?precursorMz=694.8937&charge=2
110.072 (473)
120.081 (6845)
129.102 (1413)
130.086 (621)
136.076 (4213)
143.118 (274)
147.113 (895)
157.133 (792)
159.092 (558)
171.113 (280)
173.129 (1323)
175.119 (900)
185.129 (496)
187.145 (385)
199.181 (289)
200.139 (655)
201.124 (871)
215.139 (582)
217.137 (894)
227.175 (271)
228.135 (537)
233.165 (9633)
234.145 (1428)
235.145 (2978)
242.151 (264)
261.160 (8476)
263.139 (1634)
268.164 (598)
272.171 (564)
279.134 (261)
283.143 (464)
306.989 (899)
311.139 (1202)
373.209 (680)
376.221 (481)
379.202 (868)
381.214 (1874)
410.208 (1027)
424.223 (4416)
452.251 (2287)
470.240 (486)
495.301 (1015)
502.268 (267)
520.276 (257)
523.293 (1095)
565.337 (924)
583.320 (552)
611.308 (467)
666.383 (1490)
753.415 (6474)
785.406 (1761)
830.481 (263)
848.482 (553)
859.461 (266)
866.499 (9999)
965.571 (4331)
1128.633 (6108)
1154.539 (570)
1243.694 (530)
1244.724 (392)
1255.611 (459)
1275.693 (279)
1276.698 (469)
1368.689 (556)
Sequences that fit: {"LFYVLSTLAFSK": "firm, 99%"}
Modified residues: none; Formula: C69H105N13O17; Calculated monoisotopic mass: 1387.7751 Da; Intensity explained: 85%; Bonds covered: 11 of 11; Source protein: Fanconi anemia group D2 protein (FANCD2, Q9BXW9); Location: 532-543; Residues whose order the peaks leave open: none
Labelled peaks: 866.50 y8, 233.17 a2, 261.16 b2, 120.08 Imm-F, 753.42 y7, 1128.63 y10, 424.22 b3, 965.57 y9, 136.08 Imm-Y, 235.15 YV-CO internal, 452.25 y4, 381.21 y3, 263.14 YV internal, 666.38 y6, 234.15 y2, 129.10 y1-H2O, 173.13 LS-CO internal, 311.14 FY internal, 523.29 b4, 410.21 FYV internal, 495.30 a4, 565.34 y5, 147.11 y1, 201.12 LS internal, 157.13 LA-CO internal, 373.21 STLA internal, 130.09 y1-NH3, 215.14 TL internal, 848.48 y8-H2O, 185.13 LA internal, 376.22 YVL internal, 283.14 FY-CO internal, 187.15 TL-CO internal, 1275.69 y11

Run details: The sample under study is from Homo sapiens. The peptides result from digestion with trypsin. Peptide fragmentation: HCD.